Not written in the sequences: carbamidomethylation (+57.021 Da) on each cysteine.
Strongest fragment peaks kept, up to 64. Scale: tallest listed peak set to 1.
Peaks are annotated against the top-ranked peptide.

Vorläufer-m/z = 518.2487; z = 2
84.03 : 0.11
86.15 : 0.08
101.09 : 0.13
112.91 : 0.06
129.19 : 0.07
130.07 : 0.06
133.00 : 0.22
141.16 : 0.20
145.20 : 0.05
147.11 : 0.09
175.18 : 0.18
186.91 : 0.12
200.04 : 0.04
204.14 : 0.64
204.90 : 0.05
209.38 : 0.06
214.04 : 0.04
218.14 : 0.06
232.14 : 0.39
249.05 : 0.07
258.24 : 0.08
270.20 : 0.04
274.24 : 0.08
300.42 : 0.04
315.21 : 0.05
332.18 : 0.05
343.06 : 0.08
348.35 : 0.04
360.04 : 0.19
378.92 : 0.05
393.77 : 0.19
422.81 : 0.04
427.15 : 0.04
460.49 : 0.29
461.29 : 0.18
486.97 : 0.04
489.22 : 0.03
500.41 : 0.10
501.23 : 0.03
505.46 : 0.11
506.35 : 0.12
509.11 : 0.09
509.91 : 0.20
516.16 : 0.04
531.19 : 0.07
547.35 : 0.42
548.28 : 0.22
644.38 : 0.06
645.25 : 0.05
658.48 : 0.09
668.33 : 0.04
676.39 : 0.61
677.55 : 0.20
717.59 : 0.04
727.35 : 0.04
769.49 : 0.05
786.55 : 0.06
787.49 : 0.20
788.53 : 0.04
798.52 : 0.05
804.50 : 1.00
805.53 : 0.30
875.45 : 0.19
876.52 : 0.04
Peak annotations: 133.00 (a1+) | 175.18 (y1+) | 204.14 (a2+) | 214.04 (b2-H2O+) | 232.14 (b2+) | 274.24 (y2+) | 332.18 (a3+) | 343.06 (b3-NH3+) | 360.04 (b3+) | 393.77 (y7-H2O++) | 489.22 (b4+) | 509.11 (precursor-H2O++) | 547.35 (y5+) | 658.48 (y6-H2O+) | 676.39 (y6+) | 677.55 (y6+ isotope) | 787.49 (y7-NH3+) | 788.53 (y7-NH3+ isotope) | 804.50 (y7+) | 805.53 (y7+ isotope) | 875.45 (y8+) | 876.52 (y8+ isotope)
Peptide call: CAQESSVVR [99%]
Theoretical neutral mass: 1034.4815 Da
Error: +1.3 ppm
Explained intensity: 61%
Cleavages seen: 6 of 8
From protein: Tissue-type plasminogen activator (PLAT, P00750)
Protein positions: 419-427
Organism: Homo sapiens
Order not fixed by the main ion series: S5-V7

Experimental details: The biological source of the sample is Homo sapiens. Digest: trypsin. Recorded with HCD fragmentation (instrument: Orbitrap Eclipse). Fragment m/z values are accurate only to about 0.5.